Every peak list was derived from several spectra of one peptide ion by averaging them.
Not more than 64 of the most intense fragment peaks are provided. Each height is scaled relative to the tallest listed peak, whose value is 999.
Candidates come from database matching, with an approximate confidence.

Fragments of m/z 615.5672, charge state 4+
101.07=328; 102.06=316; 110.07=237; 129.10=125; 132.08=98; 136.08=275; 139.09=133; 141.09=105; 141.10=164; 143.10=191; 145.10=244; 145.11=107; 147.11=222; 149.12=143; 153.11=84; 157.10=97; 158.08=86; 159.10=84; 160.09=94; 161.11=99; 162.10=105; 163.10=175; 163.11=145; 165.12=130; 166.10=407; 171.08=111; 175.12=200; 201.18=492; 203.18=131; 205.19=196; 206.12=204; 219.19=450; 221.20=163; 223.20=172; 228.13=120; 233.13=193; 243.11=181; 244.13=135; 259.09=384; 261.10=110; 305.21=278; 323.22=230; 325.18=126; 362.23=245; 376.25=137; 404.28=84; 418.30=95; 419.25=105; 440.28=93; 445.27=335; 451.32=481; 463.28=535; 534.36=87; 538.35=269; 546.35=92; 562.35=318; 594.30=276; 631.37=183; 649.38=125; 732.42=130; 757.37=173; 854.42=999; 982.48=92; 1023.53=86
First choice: (itraq8)-GTVSTESGVLNQQPYGFNTR
How sure: secure
Chemical formula: C99[13C]7H167N30[15N]O36 | Calculated monoisotopic mass: 2458.2395 Da | Explained intensity: 39% | Backbone bonds with an ion: 10 of 19 | From protein: Peroxiredoxin OsmC (osmC, P0C0L2) | Position in protein: 20-39 | Taxon: Escherichia coli
Explained peaks:
  101.07 Imm-Q
  102.06 Imm-E
  136.08 Imm-Y
  175.12 y1
  244.13 internal-SGV
  305.21 cleaved tag
  362.23 b1
  445.27 b2-H2O
  463.28 b2
  534.36 a3
  562.35 b3
  594.30 y5
  631.37 b4-H2O
  649.38 b4
  732.42 b5-H2O
  757.37 y6
  854.42 y7
  982.48 y8
  1023.53 b8

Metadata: The biological material was derived from Escherichia coli. The data were collected using HCD fragmentation.